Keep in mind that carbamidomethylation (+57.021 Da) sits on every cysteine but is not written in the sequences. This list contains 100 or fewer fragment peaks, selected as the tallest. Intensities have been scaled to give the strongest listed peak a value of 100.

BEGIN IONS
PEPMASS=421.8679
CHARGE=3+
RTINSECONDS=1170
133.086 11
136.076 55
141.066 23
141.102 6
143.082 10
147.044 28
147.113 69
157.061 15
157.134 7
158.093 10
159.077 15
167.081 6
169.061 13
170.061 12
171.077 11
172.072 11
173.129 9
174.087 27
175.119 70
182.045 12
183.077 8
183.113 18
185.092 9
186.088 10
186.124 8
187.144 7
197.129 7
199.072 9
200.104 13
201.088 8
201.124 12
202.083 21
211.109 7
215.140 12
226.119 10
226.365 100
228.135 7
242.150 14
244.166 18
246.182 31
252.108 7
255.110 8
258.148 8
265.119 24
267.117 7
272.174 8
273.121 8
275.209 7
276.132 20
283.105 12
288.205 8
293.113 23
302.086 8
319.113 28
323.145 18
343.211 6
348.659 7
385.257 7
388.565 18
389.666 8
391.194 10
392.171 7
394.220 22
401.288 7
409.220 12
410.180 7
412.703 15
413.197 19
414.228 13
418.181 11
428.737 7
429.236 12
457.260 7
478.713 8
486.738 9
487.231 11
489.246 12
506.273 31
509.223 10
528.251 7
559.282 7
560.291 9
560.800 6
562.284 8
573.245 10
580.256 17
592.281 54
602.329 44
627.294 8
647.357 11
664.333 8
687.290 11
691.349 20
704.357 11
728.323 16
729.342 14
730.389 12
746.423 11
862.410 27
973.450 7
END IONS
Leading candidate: NHSAYNAPSFR, confident
PTMs: none
Chemical formula: C55H78N18O17
Bond coverage: 7 of 10
Observed mass: 1262.582 Da
Labelled peaks: 136.08 -> imm Y; 158.09 -> y1-NH3; 175.12 -> y1; 252.11 -> b2; 392.17 -> b4-H2O; 409.22 -> y3; 410.18 -> b4; 489.25 -> y4-NH3; 506.27 -> y4; 560.29 -> y5-NH3; 573.25 -> b5; 687.29 -> b6; 691.35 -> y6

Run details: The specimen is from Homo sapiens. Sample details: strain: MCF7; material: cells; extract: pan-14-3-3 immunoprecipitation. Protein cleavage by trypsin. Fragmentation was carried out by HCD, with Orbitrap Exploris 480 as the instrument.